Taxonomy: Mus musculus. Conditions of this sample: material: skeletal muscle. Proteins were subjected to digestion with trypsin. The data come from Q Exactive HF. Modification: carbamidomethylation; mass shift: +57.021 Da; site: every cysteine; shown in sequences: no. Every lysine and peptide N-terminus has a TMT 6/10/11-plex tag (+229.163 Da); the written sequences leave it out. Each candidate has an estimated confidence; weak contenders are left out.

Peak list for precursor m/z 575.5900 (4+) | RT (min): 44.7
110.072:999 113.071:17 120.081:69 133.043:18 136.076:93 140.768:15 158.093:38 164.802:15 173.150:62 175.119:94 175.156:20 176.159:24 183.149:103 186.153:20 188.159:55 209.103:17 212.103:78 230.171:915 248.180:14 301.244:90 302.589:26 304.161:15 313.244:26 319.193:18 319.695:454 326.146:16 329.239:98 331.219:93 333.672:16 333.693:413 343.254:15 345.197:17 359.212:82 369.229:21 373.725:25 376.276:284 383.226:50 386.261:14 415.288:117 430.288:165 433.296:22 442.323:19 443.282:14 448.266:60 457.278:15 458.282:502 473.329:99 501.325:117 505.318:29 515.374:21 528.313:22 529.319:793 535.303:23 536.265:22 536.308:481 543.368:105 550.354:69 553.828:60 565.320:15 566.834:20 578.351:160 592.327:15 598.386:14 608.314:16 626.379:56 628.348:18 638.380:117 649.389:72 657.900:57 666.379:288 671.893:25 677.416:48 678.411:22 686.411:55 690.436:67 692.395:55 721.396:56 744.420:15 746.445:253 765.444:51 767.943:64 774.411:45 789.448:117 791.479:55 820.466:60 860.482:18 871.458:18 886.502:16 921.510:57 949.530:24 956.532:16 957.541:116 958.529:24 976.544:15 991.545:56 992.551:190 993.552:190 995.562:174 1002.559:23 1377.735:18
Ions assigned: [(110.072, "Imm-H"), (133.043, "Imm-C(cam)"), (136.076, "Imm-Y"), (209.103, "internal-AH"), (212.103, "internal-PN"), (230.171, "intact tag"), (301.244, "a(1)+"), (329.239, "b(1)+"), (333.693, "b(4)++"), (373.725, "y(4)++"), (376.276, "y(1)+"), (383.226, "b(5)++"), (415.288, "internal-GK"), (430.288, "a(2)+"), (448.266, "b(8)+++"), (458.282, "b(2)+"), (501.325, "a(3)+"), (529.319, "b(3)+"), (536.308, "y(2)+"), (578.351, "internal-YGK"), (626.379, "internal-GKPN"), (638.380, "a(4)+"), (649.389, "y(3)+"), (657.900, "y(7)++"), (666.379, "b(4)+"), (671.893, "b(8)++"), (677.416, "internal-VYGK"), (686.411, "y(8)++"), (746.445, "y(4)+"), (765.444, "b(5)+"), (767.943, "y(9)++"), (860.482, "y(5)+"), (921.510, "y(12)++"), (957.541, "y(6)+")]
Proposed peptides:
- VEAHVYGKPNPICK (secure)
PTMs: only the fixed ones; Calculated mass: 2298.3127 Da; Error: +7.9 ppm; Bonds covered: 13 of 13; Protein match: Titin (Ttn, A2ASS6); Protein positions: 20707-20720; Protein's organism: Mus musculus; Precursor neutral mass: 2298.331 Da